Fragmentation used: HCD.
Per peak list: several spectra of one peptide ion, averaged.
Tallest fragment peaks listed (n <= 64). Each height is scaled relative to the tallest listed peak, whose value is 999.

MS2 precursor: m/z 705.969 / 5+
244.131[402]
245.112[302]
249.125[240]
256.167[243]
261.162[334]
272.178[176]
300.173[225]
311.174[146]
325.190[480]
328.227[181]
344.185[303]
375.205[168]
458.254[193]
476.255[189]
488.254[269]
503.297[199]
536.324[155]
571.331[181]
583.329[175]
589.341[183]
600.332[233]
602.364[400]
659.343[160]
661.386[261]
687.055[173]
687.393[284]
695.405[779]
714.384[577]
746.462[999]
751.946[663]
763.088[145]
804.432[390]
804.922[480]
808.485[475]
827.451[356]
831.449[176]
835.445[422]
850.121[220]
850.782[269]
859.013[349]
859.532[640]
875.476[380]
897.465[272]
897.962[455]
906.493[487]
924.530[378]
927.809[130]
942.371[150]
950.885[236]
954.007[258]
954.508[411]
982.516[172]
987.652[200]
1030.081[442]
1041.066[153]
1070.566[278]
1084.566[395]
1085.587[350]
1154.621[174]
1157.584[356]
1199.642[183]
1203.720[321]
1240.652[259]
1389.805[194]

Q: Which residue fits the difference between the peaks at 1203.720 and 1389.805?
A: That is a gap of 186.085, so it matches tryptophan (W) (residue mass 186.079).

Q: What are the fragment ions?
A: 261.162: b2, 272.178: internal LW-CO, 300.173: internal LW, 325.190: internal PLN, 328.227: internal TIL, 375.205: b3, 476.255: b4, 503.297: internal LNFK, 536.324: y4, 571.331: b5-H2O, 589.341: b5, 602.364: y10^2, 687.055: y17^3, 687.393: y17^3 13C, 695.405: y11^2, 746.462: y6, 751.946: y12^2, 808.485: y13^2, 835.445: b7-H2O, 859.013: y14^2, 924.530: y15^2, 987.652: y8, 1030.081: y17^2, 1085.587: y18-H2O^2, 1203.720: y10, 1389.805: y11

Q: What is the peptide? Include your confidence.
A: FLNTLYTM[+15.9949]GPSPEPNMTILWSEKLPLNFKK, probability 98%

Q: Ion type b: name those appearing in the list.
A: b2, b3, b4 and b5.